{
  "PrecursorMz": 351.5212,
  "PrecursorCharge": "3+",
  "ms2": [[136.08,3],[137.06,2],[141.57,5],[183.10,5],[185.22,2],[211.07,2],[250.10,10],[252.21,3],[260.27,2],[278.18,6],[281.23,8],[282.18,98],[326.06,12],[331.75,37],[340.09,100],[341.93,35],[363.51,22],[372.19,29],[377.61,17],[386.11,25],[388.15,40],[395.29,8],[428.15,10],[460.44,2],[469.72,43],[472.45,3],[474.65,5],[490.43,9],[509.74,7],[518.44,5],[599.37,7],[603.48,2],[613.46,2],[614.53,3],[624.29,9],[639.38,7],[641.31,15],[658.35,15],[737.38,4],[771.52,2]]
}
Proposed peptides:
* NYK[Label:13C(6)15N(2)]DELPR[Label:13C(6)15N(4)]: 99%
Chemical formula: C33[13C]12H71N7[15N]6O15; Share of listed intensity explained: 44%; Bond coverage: 6 of 7; Protein match: Transketolase (tkt, P66962); Residues: 339-346; Residues the ladder does not order: D4-E5
Peak assignments: 136.08 -> immonium Y; 185.22 -> y1; 250.10 -> a2; 278.18 -> b2; 282.18 -> y2; 386.11 -> b6++; 388.15 -> y6++; 395.29 -> y3; 469.72 -> y7++; 639.38 -> y5; 641.31 -> b5-NH3; 658.35 -> b5; 771.52 -> b6

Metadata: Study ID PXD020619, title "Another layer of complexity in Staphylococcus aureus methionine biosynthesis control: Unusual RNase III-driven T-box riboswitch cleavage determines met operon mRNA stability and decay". The sample under study is from Staphylococcus aureus subsp. aureus str. Newman. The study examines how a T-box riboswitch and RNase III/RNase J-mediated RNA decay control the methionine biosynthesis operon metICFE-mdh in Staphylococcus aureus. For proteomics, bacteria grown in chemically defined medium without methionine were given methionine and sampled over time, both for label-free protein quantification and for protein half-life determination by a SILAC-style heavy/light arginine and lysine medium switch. Recorded for this sample: strain: Newman; material: cells; medium: chemically defined medium without methionine; treatment: methionine addition after methionine deprivation; dose: 10 mM methionine. Enzymatic digestion was performed using trypsin. The fragment scans are low resolution (about ±0.5 m/z).